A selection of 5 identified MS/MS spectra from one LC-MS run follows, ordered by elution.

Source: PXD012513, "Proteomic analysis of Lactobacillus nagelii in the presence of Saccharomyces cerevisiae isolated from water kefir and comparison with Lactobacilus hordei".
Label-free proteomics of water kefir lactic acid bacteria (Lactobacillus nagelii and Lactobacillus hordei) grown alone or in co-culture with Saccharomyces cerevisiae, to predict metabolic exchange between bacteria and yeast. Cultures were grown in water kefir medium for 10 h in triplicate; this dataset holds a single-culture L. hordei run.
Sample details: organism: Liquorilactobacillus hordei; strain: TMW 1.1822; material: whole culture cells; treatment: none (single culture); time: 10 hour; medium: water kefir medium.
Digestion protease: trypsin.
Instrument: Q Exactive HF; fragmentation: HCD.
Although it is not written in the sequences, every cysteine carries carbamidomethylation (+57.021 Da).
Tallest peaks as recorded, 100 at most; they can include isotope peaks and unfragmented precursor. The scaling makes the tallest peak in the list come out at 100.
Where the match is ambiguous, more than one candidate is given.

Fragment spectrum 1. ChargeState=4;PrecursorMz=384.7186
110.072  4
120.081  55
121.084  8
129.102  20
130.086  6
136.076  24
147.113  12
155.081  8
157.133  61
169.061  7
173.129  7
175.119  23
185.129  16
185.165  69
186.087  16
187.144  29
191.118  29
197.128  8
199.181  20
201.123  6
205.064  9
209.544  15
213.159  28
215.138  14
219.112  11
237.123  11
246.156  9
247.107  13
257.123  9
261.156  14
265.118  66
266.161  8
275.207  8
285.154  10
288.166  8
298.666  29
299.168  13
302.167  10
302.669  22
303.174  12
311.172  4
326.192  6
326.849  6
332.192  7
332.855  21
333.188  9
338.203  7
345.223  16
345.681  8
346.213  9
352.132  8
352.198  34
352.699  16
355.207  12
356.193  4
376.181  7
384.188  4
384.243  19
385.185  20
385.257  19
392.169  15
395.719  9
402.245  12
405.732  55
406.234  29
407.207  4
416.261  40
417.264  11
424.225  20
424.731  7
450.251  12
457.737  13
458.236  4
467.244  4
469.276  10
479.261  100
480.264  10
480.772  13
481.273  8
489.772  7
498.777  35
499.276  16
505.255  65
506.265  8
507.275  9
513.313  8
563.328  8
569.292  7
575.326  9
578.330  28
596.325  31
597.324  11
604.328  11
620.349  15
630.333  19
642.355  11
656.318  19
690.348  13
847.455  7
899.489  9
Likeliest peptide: GQVLAAPGSIETHKK
How sure: 0.90
Formula: C67H114N20O21 | Mass error: -0.9 ppm | Bond coverage: 9 of 14 | Protein's organism: Liquorilactobacillus hordei
Explained peaks:
| m/z | ion |
|---|---|
| 110.072 | H immonium |
| 129.102 | y1-H2O |
| 130.086 | y1-NH3 |
| 147.113 | y1 |
| 169.061 | b2-NH3 |
| 186.087 | b2 |
| 275.207 | y2 |
| 285.154 | b3 |
| 332.855 | y9³⁺ |
| 333.188 | y9³⁺ 13C |
| 450.251 | y8²⁺ |
| 469.276 | b5 |
| 489.772 | y9-H2O²⁺ |
| 498.777 | y9²⁺ |
| 499.276 | y9²⁺ 13C |
| 513.313 | y4 |
| 642.355 | y5 |
| 899.489 | y8 |

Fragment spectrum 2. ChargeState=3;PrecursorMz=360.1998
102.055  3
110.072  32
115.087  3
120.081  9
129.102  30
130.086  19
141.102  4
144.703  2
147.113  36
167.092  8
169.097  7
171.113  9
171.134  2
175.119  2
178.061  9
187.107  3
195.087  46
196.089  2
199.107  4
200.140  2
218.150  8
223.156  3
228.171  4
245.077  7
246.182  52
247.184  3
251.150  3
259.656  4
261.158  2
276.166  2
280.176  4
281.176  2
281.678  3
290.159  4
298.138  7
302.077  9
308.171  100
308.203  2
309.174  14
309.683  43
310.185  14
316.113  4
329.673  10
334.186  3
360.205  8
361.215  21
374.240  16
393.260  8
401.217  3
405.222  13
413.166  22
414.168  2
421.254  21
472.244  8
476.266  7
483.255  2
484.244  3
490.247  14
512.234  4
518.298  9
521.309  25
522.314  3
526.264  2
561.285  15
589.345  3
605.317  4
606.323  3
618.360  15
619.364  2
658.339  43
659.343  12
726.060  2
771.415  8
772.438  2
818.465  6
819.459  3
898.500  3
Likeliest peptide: LGHIPAEDVK
How sure: 0.99
Formula: C48H79N13O15 | Mass error: -4.0 ppm | Bond coverage: 8 of 9 | Protein's organism: Liquorilactobacillus hordei
Explained peaks:
| m/z | ion |
|---|---|
| 102.055 | E immonium |
| 110.072 | H immonium |
| 129.102 | y1-H2O |
| 130.086 | y1-NH3 |
| 141.102 | internal PA-CO |
| 147.113 | y1 |
| 167.092 | internal GH-CO |
| 169.097 | internal PA |
| 171.113 | b2 |
| 195.087 | internal GH |
| 196.089 | internal GH 13C |
| 223.156 | internal HI-CO |
| 228.171 | y2-H2O |
| 245.077 | internal ED |
| 246.182 | y2 |
| 247.184 | y2 13C |
| 251.150 | internal HI |
| 259.656 | b5²⁺ |
| 280.176 | a3 |
| 290.159 | b3-H2O |
| 298.138 | internal PAE |
| 308.171 | b3 |
| 309.174 | b3 13C |
| 316.113 | internal AED |
| 329.673 | y6²⁺ |
| 393.260 | a4 |
| 405.222 | internal GHIP |
| 413.166 | internal PAED |
| 414.168 | internal PAED 13C |
| 421.254 | b4 |
| 472.244 | y4-H2O |
| 483.255 | y9²⁺ |
| 490.247 | y4 |
| 512.234 | internal PAEDV |
| 518.298 | b5 |
| 561.285 | y5 |
| 589.345 | b6 |
| 658.339 | y6 |
| 659.343 | y6 13C |
| 771.415 | y7 |

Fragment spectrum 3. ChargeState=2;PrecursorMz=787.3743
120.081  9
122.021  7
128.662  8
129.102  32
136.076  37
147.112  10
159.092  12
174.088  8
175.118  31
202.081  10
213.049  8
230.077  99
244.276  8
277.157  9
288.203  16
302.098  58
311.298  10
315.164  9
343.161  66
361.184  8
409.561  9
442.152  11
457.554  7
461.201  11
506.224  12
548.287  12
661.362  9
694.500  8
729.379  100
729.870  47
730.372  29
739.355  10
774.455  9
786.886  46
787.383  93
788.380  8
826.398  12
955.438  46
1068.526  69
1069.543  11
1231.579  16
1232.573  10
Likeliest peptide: DNLYLESNDYSIK
How sure: 0.99
Formula: C69H104N16O26 | Mass error: +2.1 ppm | Bond coverage: 8 of 12 | Protein's organism: Liquorilactobacillus hordei
Explained peaks:
| m/z | ion |
|---|---|
| 129.102 | y1-H2O |
| 136.076 | Y immonium |
| 147.112 | y1 |
| 202.081 | a2 |
| 213.049 | b2-NH3 |
| 230.077 | b2 |
| 277.157 | internal LY |
| 315.164 | a3 |
| 343.161 | b3 |
| 361.184 | y6-H2O²⁺ |
| 506.224 | b4 |
| 729.870 | y12²⁺ |
| 730.372 | y12²⁺ 13C |
| 739.355 | y6 |
| 826.398 | y7 |
| 955.438 | y8 |
| 1068.526 | y9 |
| 1231.579 | y10 |
| 1232.573 | y10 13C |

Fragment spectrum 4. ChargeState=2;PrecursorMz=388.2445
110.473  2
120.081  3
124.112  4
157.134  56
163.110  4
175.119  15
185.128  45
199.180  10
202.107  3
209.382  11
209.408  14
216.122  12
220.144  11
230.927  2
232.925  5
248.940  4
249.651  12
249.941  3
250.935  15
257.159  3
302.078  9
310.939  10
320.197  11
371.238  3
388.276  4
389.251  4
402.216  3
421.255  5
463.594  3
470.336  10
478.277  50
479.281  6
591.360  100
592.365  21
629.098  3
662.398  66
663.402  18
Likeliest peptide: IALGFVR
How sure: 0.99
Formula: C37H62N10O8 | Mass error: -1.0 ppm | Bond coverage: 5 of 6 | Protein's organism: Liquorilactobacillus hordei
Explained peaks:
| m/z | ion |
|---|---|
| 120.081 | F immonium |
| 157.134 | a2 |
| 175.119 | y1 |
| 185.128 | b2 |
| 257.159 | y2-NH3 |
| 421.255 | y3 |
| 478.277 | y4 |
| 479.281 | y4 13C |
| 591.360 | y5 |
| 592.365 | y5 13C |
| 662.398 | y6 |
| 663.402 | y6 13C |

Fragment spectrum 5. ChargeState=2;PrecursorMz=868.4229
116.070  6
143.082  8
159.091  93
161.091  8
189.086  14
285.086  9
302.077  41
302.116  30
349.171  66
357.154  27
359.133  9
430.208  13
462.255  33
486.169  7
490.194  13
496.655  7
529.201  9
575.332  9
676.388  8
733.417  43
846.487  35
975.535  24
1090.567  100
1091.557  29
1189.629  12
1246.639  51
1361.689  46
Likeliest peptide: STWDGVDELGTLISDK
How sure: 0.99
Formula: C75H118N18O29 | Mass error: +0.0 ppm | Bond coverage: 12 of 15 | Protein's organism: Liquorilactobacillus hordei
Explained peaks:
| m/z | ion |
|---|---|
| 159.091 | W immonium |
| 161.091 | a2 |
| 189.086 | b2 |
| 349.171 | y3 |
| 357.154 | b3-H2O |
| 359.133 | internal WDG |
| 462.255 | y4 |
| 490.194 | b4 |
| 529.201 | b5-H2O |
| 575.332 | y5 |
| 676.388 | y6 |
| 733.417 | y7 |
| 846.487 | y8 |
| 975.535 | y9 |
| 1090.567 | y10 |
| 1189.629 | y11 |
| 1246.639 | y12 |
| 1361.689 | y13 |